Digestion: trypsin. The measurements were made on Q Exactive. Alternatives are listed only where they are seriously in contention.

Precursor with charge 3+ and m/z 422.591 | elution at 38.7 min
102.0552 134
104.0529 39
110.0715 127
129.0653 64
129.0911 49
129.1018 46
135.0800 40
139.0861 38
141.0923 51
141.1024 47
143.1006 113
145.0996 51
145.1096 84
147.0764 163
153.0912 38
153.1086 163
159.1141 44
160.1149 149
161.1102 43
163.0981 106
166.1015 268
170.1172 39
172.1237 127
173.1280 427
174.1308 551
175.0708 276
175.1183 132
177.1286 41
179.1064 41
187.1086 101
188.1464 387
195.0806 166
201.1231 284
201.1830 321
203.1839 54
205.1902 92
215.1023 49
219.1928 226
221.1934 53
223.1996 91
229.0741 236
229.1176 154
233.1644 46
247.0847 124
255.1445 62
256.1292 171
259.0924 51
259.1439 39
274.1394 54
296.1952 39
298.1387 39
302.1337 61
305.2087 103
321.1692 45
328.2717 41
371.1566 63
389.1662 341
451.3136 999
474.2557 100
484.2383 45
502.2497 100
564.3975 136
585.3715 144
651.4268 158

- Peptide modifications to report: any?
  Yes, list an iTRAQ 8-plex tag on K9.

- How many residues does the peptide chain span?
  9 amino acid residues.

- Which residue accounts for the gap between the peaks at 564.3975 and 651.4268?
  Spacing 87.0293 -> serine (S), residue mass 87.0320.

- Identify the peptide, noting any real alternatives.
  SSVDILSLK(+304.21)
Posterior probability: 99%
Could also be: none

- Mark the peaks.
  451.3136 (y1 +K(+304.21)), 564.3975 (y2 +L), 651.4268 (y3 +S), 175.0708 (b2 +SS), 274.1394 (b3 +V), 389.1662 (b4 +D), 502.2497 (b5 +I), 256.1292 (b3-H2O), 371.1566 (b4-H2O), 484.2383 (b5-H2O), 147.0764 (a2), 474.2557 (a5), 302.1337 (SVD internal)

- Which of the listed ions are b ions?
  b2, b3, b4 and b5.

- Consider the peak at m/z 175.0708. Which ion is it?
  At m/z 175.0708: b2, corresponding to the first 2 residues (SS), charge 1+.